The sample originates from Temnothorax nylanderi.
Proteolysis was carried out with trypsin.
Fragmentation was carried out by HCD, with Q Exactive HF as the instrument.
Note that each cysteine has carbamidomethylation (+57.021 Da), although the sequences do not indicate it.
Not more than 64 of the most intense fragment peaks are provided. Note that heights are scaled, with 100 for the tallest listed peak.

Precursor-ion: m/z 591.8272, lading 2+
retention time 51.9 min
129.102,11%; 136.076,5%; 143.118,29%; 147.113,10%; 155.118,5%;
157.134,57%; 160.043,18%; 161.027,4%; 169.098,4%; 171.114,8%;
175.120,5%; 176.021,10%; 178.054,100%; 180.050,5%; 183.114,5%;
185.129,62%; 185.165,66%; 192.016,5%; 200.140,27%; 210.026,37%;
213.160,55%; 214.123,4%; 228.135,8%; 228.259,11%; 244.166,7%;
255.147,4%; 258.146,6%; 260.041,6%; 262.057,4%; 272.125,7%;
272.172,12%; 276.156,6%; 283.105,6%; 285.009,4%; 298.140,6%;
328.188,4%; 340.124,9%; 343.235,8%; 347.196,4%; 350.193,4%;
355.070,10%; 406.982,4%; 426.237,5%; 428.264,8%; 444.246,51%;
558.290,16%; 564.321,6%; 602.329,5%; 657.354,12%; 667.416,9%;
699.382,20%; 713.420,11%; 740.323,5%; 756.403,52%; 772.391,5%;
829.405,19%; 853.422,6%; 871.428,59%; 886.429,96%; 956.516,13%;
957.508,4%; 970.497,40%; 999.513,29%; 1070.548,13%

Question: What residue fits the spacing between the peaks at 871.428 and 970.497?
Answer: Here the gap is 99.069, a match for valine (V) with its residue mass of 99.068.

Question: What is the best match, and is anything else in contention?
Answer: VLVDGPSSGVPR (confidence 0.99)

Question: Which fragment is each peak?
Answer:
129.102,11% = ?; 136.076,5% = ?; 143.118,29% = ?; 147.113,10% = ?; 155.118,5% = ?;
157.134,57% = ?; 160.043,18% = ?; 161.027,4% = ?; 169.098,4% = ?; 171.114,8% = ?;
175.120,5% = y1; 176.021,10% = ?; 178.054,100% = ?; 180.050,5% = ?; 183.114,5% = ?;
185.129,62% = ?; 185.165,66% = a2; 192.016,5% = ?; 200.140,27% = ?; 210.026,37% = ?;
213.160,55% = b2; 214.123,4% = ?; 228.135,8% = ?; 228.259,11% = ?; 244.166,7% = ?;
255.147,4% = y2-NH3; 258.146,6% = ?; 260.041,6% = ?; 262.057,4% = ?; 272.125,7% = internal VDG;
272.172,12% = y2; 276.156,6% = ?; 283.105,6% = ?; 285.009,4% = ?; 298.140,6% = ?;
328.188,4% = internal LVD; 340.124,9% = ?; 343.235,8% = ?; 347.196,4% = ?; 350.193,4% = y7++;
355.070,10% = ?; 406.982,4% = ?; 426.237,5% = ?; 428.264,8% = y4; 444.246,51% = ?;
558.290,16% = ?; 564.321,6% = ?; 602.329,5% = y6; 657.354,12% = ?; 667.416,9% = ?;
699.382,20% = y7; 713.420,11% = ?; 740.323,5% = ?; 756.403,52% = y8; 772.391,5% = ?;
829.405,19% = ?; 853.422,6% = y9-H2O; 871.428,59% = y9; 886.429,96% = ?; 956.516,13% = ?;
957.508,4% = ?; 970.497,40% = y10; 999.513,29% = ?; 1070.548,13% = ?

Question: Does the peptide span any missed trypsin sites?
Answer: It has none.

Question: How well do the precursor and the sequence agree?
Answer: The calculated m/z comes out at 591.8275, for an error of -0.5 ppm.

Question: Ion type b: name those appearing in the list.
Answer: b2.